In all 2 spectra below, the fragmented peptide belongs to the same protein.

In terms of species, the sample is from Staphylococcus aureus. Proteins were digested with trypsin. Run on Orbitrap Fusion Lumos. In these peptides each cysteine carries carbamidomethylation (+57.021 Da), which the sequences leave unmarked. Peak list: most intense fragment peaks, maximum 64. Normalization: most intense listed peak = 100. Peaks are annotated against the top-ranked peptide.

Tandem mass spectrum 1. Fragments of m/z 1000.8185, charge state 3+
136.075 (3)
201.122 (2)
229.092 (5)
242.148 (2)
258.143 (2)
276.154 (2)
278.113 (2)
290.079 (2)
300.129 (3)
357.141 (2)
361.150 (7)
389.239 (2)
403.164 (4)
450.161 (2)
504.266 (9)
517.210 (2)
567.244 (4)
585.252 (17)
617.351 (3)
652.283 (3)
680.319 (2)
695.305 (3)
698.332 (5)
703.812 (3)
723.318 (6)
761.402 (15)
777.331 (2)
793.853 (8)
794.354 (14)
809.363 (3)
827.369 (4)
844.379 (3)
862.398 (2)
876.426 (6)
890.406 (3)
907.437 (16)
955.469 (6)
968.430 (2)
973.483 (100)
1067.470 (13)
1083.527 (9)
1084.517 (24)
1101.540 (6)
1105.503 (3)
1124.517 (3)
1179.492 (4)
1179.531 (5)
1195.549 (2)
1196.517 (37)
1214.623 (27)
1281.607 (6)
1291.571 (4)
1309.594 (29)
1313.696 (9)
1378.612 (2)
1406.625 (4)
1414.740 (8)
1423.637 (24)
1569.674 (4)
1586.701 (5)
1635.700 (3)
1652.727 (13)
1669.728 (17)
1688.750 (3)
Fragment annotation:
m/z 276.154: y2 +EK
m/z 389.239: y3 +I
m/z 504.266: y4 +D
m/z 617.351: y5 +I
m/z 761.402: y7 +GS
m/z 876.426: y8 +D
m/z 973.483: y9 +P
m/z 1101.540: y10 +Q
m/z 1214.623: y11 +L
m/z 1313.696: y12 +V
m/z 1414.740: y13 +T
m/z 229.092: b2 +NN
m/z 300.129: b3 +A
m/z 652.283: b7
m/z 723.318: b8 +A
m/z 794.354: b9 +A
m/z 907.437: b10 +L
m/z 1067.470: b11 +C
m/z 1196.517: b12 +E
m/z 1309.594: b13 +L
m/z 1423.637: b14 +N
m/z 1586.701: b15 +Y
m/z 793.853: b15²⁺
m/z 844.379: b16²⁺ +T
m/z 258.143: y2-H2O
m/z 955.469: y9-H2O
m/z 1083.527: y10-H2O
m/z 1084.517: y10-NH3
m/z 777.331: b9-NH3
m/z 890.406: b10-NH3
m/z 1179.492: b12-NH3
m/z 1291.571: b13-H2O
m/z 703.812: b14-NH3²⁺
m/z 1569.674: b15-NH3
m/z 1669.728: b16-H2O
m/z 1281.607: a13
m/z 201.122: internal TV
m/z 242.148: internal LQ
m/z 278.113: internal NY
m/z 290.079: internal CE
m/z 357.141: internal PDGS
m/z 403.164: internal LCE
m/z 517.210: internal CELN
m/z 585.252: internal PDGSID
m/z 136.075: immonium Y
Top candidate: NNAGTGHAALCELNYTVLQPDGSIDIEK (firm)

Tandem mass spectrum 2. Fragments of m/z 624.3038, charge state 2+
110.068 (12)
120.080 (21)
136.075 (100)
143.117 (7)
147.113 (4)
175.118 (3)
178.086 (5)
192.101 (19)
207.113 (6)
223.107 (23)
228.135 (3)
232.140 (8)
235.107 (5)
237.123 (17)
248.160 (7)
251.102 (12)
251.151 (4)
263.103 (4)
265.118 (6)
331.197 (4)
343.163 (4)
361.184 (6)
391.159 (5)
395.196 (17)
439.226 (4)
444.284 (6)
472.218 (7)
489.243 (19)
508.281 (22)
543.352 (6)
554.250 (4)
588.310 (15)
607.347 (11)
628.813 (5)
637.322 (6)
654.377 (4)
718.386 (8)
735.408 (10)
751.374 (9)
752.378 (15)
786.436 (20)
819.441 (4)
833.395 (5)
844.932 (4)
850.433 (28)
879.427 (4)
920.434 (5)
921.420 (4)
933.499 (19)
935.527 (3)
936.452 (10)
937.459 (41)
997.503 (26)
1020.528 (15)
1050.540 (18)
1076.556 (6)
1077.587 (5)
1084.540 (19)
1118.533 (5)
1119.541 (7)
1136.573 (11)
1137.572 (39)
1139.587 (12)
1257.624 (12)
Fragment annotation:
m/z 147.113: y1 +K
m/z 248.160: y2 +T
m/z 395.196: y3 +M(+15.99)
m/z 508.281: y4 +I
m/z 607.347: y5 +V
m/z 735.408: y6 +Q
m/z 850.433: y7 +D
m/z 997.503: y8 +F
m/z 1084.540: y9 +S
m/z 251.102: b2 +YS
m/z 331.197: y3-CH4SO
m/z 444.284: y4-CH4SO
m/z 543.352: y5-CH4SO
m/z 718.386: y6-NH3
m/z 786.436: y7-CH4SO
m/z 933.499: y8-CH4SO
m/z 936.452: b8-CH4SO
m/z 223.107: a2
m/z 207.113: internal SF-CO
m/z 228.135: internal QV
m/z 235.107: internal SF
m/z 263.103: internal FD
m/z 343.163: internal DQV
m/z 391.159: internal FDQ
m/z 120.080: immonium F
m/z 136.075: immonium Y
Top candidate: YSFDQVIM(+15.99)TK (firm)

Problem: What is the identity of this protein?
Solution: Probable malate:quinone oxidoreductase 2 (mqo2, P65424).

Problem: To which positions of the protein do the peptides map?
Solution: NNAGTGHAALCELNYTVLQPDGSIDIEK (52-79), YSFDQVIMTK (361-370).

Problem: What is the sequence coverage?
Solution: 8% of the sequence (38 out of 498 residues).